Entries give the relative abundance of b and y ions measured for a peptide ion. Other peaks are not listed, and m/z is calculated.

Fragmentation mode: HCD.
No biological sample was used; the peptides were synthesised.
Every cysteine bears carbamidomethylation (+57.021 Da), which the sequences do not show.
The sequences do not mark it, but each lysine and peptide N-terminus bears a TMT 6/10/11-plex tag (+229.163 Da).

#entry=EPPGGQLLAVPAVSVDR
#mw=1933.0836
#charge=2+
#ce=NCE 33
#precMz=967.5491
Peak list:
175.119	16% y1
359.213	49% b1
456.266	8% b2
476.246	3% y4
610.340	1% b4
667.361	1% b5
739.920	5% y15++
743.405	18% y7
788.446	100% y16++
795.420	3% b6
842.473	5% y8
908.504	3% b7
913.510	8% y9
1021.588	3% b8
1026.594	5% y10
1092.625	4% b9
1139.678	3% y11
1191.693	6% b10
1324.758	1% y13
1381.780	3% y14
1478.833	5% y15
1575.885	17% y16
1759.979	1% b16
END

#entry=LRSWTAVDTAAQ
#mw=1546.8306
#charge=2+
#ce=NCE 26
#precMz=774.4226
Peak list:
147.076	23% y1
218.114	18% y2
289.151	3% y3
343.254	1% b1
390.198	3% y4
472.779	2% b6++
499.355	2% b2
505.225	2% y5
522.314	8% b7++
579.827	82% b8++
586.387	1% b3
630.351	34% b9++
665.869	75% b10++
701.388	100% b11++
772.467	3% b4
873.514	3% b5
944.552	4% b6
1043.620	10% b7
1158.647	14% b8
1205.591	1% y11
1259.695	8% b9
1330.732	16% b10
1401.769	20% b11
END

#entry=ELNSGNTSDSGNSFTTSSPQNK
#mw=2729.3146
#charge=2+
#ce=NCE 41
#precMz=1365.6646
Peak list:
359.213	100% b1
376.276	41% y1
472.297	41% b2
490.319	43% y2
586.340	43% b3
618.377	10% y3
673.372	18% b4
715.430	90% y4
730.393	14% b5
802.462	23% y5
844.436	22% b6
889.494	16% y6
945.484	8% b7
990.542	9% y7
1032.516	4% b8
1091.589	7% y8
1147.543	17% b9
1234.575	2% b10
1291.596	2% b11
1325.690	2% y10
1405.639	4% b12
1492.671	2% b13
END

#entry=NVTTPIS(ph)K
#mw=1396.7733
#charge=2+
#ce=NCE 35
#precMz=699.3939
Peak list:
344.213	83% b1
376.276	71% y1
443.282	71% b2
544.329	64% b3
645.377	100% b4
855.514	10% b6
END

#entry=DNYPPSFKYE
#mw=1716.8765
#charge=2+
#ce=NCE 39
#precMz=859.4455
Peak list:
148.060	2% y1
345.197	85% b1
459.240	100% b2
500.271	3% y6++
548.797	6% y7++
622.303	50% b3
668.382	18% y3
704.387	5% b8++
719.356	15% b4
785.919	3% b9++
815.450	10% y4
902.482	10% y5
903.441	6% b6
999.535	26% y6
1050.509	3% b7
1096.588	40% y7
1259.651	3% y8
1373.694	2% y9
END